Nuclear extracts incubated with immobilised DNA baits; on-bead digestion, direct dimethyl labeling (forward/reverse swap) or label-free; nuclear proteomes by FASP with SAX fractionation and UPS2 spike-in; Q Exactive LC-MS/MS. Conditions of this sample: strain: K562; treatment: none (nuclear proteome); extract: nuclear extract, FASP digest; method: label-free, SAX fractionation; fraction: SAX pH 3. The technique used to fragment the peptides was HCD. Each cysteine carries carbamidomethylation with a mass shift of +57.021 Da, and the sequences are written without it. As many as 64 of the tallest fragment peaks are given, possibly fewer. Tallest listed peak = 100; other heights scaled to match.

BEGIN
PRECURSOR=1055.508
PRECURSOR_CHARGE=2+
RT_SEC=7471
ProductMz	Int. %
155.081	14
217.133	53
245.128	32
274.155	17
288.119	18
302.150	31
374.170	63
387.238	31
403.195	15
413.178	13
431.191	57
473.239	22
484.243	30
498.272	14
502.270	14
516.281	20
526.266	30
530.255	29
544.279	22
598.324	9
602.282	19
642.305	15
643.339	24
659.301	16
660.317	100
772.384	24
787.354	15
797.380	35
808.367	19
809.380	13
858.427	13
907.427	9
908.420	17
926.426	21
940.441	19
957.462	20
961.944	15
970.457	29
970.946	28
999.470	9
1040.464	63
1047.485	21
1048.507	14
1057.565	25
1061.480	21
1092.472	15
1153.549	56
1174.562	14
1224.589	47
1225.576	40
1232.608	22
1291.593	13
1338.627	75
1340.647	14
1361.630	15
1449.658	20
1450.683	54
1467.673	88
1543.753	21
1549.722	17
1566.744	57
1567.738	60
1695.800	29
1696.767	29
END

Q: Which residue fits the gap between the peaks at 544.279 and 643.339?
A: Measured gap 99.060 versus residue mass 99.068: a match to valine (V).

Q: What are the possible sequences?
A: IGPFEVENALNEHPSVAESA
Estimated confidence: 99%

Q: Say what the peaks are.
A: {"y7": 660.32, "y8": 797.38, "y9": 926.43, "y10": 1040.46, "y11": 1153.55, "y12": 1224.59, "y13": 1338.63, "y14": 1467.67, "y15": 1566.74, "y16": 1695.80, "y18++": 970.46, "b5": 544.28, "b6": 643.34, "b7": 772.38, "b9": 957.46, "b13": 1450.68, "y3-H2O": 288.12, "y7-H2O": 642.31, "y9-H2O": 908.42, "y14-H2O": 1449.66, "y15-NH3": 1549.72, "y18-NH3++": 961.94, "b5-H2O": 526.27, "b9-NH3": 940.44, "b15-NH3++": 809.38, "b16-H2O++": 858.43, "a5": 516.28, "int(GP)": 155.08, "int(PF-CO)": 217.13, "int(PF)": 245.13, "int(GPF)": 302.15, "int(PFE)": 374.17, "int(GPFE)": 431.19, "int(PFEV)": 473.24, "int(PSVAE)": 484.24, "int(PFEVE)": 602.28, "y15 13C": 1567.74}